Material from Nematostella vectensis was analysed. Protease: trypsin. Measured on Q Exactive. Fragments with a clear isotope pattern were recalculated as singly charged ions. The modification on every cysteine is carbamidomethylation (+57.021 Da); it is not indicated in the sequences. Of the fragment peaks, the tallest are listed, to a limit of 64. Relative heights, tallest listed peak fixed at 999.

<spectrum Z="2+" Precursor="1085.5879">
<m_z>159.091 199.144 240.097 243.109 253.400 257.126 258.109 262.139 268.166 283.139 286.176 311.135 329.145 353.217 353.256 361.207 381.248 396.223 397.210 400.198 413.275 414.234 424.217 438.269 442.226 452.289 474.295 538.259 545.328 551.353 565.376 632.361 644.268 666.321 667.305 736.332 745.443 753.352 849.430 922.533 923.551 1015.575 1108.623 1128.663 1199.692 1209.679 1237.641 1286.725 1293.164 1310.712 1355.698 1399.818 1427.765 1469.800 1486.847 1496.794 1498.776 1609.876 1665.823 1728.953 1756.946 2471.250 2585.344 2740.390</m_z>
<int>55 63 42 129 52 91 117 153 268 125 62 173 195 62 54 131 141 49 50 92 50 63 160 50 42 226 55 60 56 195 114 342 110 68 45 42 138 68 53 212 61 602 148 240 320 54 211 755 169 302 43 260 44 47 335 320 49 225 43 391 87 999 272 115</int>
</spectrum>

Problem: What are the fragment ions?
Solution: 262.139 = y2 +DK | 361.207 = y3 +V | 474.295 = y4 +L | 545.328 = y5 +A | 632.361 = y6 +S | 745.443 = y7 +I | 1015.575 = y10 +GNV | 1128.663 = y11 +L | 1199.692 = y12 +A | 1286.725 = y13 +S | 1399.818 = y14 +L | 1486.847 = y15 +S | 1728.953 = y17 +NQ | 258.109 = b3 +EGA | 329.145 = b4 +A | 442.226 = b5 +I | 1469.800 = y15-NH3 | 240.097 = b3-H2O | 311.135 = b4-H2O | 424.217 = b5-H2O | 538.259 = b6-H2O | 666.321 = b7-H2O | 667.305 = b7-NH3 | 753.352 = b8-H2O | 414.234 = a5 | 243.109 = internal NQ

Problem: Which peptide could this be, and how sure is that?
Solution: EGAAINQSLSALGNVISALVDK 0.99

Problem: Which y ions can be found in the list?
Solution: y2, y3, y4, y5, y6, y7, y10, y11, y12, y13, y14, y15 and y17.

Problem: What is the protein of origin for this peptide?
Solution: Kinesin-like protein (NEMVEDRAFT_v1g94108, A7RUT6), residues 263 to 284.

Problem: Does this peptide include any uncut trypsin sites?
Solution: No, none.

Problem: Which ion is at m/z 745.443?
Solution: m/z 745.443 is labelled y7, which refers to the last 7 residues (ISALVDK), charge 1+.